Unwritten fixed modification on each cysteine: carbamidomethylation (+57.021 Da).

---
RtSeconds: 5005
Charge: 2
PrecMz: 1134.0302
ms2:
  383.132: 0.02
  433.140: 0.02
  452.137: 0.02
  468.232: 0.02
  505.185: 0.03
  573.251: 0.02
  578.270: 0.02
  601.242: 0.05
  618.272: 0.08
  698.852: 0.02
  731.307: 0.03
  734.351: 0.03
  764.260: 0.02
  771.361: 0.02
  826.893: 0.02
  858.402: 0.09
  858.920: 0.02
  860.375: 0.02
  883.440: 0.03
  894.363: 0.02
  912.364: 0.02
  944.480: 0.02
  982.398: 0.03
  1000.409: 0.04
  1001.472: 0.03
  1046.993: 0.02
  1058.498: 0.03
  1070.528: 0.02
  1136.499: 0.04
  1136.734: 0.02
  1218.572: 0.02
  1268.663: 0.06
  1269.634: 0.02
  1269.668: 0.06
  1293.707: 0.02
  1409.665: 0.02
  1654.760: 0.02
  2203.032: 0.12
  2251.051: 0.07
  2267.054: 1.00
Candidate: SSESNIFM[Oxidation]SPISISSAFAM[Oxidation]TK [fairly confident]
Calculated mass: 2266.0497 Da
Precursor mass error: -1.7 ppm
Cleavages seen: 9 of 20
Stretches of unproven order: E3-N5, F7-M8, P10-I11, S12-I13, S15-A16, F17-K21
Ions assigned:
  2267.054 precursor
  858.402 y8
  618.272 b6
  1269.668 y12 M+1
  1268.663 y12
  601.242 b6-NH3
  982.398 b9-NH3
  1058.498 y10
  505.185 b5
  1654.760 b16
  771.361 y7
  1409.665 b13
  912.364 b8
  1046.993 y19++
  894.363 b8-H2O

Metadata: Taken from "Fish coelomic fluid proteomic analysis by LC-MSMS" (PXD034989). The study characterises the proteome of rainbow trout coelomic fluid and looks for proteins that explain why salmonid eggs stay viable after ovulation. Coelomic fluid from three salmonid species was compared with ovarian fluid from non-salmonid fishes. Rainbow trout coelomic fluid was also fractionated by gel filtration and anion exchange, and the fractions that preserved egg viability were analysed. The enzyme used for digestion was trypsin. Tandem mass spectra were obtained on timsTOF Pro.